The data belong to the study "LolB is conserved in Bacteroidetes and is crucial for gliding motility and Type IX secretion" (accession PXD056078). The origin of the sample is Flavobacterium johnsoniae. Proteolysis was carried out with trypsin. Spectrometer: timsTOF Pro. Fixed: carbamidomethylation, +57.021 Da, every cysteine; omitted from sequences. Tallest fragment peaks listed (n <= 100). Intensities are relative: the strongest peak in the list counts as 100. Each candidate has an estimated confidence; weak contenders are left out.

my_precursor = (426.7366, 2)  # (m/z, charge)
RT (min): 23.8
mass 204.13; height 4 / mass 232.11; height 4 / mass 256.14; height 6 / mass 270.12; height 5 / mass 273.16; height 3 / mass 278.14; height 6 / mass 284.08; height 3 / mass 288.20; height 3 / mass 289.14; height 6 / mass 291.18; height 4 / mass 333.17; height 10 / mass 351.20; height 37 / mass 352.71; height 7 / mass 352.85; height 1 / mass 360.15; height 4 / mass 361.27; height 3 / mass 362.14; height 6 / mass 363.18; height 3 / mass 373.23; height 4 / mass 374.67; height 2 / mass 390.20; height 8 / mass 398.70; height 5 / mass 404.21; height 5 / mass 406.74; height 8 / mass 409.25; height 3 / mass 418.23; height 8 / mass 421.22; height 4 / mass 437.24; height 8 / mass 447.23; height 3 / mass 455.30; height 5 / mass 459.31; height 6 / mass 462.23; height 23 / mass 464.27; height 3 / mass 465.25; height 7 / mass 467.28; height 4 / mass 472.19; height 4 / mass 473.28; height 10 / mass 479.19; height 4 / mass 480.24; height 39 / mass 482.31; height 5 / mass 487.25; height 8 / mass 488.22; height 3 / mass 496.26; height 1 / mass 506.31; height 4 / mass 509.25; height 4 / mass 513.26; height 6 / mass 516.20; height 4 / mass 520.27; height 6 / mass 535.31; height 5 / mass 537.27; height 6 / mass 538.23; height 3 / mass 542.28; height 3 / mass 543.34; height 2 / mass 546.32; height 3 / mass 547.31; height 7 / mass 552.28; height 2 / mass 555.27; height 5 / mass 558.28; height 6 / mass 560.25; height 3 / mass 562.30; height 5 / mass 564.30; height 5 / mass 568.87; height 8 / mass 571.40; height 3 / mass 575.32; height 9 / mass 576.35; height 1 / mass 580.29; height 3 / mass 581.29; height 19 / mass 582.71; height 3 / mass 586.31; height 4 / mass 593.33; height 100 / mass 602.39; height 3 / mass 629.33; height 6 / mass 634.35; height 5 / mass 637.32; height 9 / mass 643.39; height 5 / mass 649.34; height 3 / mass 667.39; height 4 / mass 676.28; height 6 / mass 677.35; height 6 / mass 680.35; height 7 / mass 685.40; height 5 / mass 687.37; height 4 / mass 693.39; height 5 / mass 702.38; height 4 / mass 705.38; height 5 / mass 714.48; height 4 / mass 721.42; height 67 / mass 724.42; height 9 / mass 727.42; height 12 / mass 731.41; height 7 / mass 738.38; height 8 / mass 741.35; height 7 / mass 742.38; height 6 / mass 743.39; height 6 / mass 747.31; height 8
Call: MKLEFGK
Estimated probability: 0.98
Could also be: none in contention
Chemical formula: C39H65N9O10S | Monoisotopic mass: 851.4575 Da | Mass error: +1.3 ppm | Explained intensity: 40% | Bond coverage: 5 of 6 | Precursor neutral mass: 851.459 Da | Order not fixed by the main ion series: G6-K7
Ion assignments: 204.13 = y2, 232.11 = y4-NH3^2+, 351.20 = y3, 373.23 = b3, 447.23 = int LEFG, 462.23 = y4-H2O, 480.24 = y4, 575.32 = y5-H2O, 593.33 = y5, 649.34 = b5, 721.42 = y6